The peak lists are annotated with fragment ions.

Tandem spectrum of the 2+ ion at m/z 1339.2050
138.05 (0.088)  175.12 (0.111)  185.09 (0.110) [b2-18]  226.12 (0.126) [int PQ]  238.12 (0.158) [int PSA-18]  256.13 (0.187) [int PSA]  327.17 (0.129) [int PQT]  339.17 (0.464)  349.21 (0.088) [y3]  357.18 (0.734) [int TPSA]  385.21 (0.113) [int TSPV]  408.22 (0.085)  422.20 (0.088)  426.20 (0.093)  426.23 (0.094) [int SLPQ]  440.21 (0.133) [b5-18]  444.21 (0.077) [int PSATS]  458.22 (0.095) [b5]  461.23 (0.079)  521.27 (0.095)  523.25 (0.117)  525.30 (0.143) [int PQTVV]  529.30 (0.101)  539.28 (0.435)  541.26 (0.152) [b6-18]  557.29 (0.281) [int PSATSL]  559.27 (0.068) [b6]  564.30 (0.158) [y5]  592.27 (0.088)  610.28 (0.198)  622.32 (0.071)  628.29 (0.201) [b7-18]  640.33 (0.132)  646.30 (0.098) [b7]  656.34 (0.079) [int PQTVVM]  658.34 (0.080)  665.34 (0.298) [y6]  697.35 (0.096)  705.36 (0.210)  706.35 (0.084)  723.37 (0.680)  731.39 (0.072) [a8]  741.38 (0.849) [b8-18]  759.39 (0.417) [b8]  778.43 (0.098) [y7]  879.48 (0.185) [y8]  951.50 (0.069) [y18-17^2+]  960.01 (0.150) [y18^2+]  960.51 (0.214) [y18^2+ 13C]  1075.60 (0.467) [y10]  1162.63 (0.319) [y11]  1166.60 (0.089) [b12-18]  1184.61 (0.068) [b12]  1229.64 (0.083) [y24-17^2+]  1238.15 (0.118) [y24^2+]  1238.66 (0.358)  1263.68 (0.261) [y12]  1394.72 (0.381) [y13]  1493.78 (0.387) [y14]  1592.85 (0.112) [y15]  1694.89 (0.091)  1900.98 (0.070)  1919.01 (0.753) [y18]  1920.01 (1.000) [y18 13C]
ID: TTPSATSLPQTVVMTSPVTLTSQTTK
ID confidence: 0.99
Modifications: none; Share of listed intensity explained: 71%; Backbone bonds with an ion: 16 of 25; Protein: Cyclic AMP-dependent transcription factor ATF-1 (ATF1, P18846); Protein positions: 183-208; Protein's organism: Homo sapiens; Order not shown by the fragments: P3-A5, P9-T11, P17-V18, S22-Q23, T24-K26

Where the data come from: The analysed material came from Homo sapiens. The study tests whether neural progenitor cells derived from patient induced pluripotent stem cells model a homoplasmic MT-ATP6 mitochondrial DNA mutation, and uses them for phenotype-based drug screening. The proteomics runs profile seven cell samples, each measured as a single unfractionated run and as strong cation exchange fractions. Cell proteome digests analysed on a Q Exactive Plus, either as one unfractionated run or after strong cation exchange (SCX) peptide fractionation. Experimental condition: method: strong cation exchange fractionation; extract: strong cation exchange peptide fraction; fraction: SCX fraction 3. enzyme=trypsin. Fragmentation technique: HCD.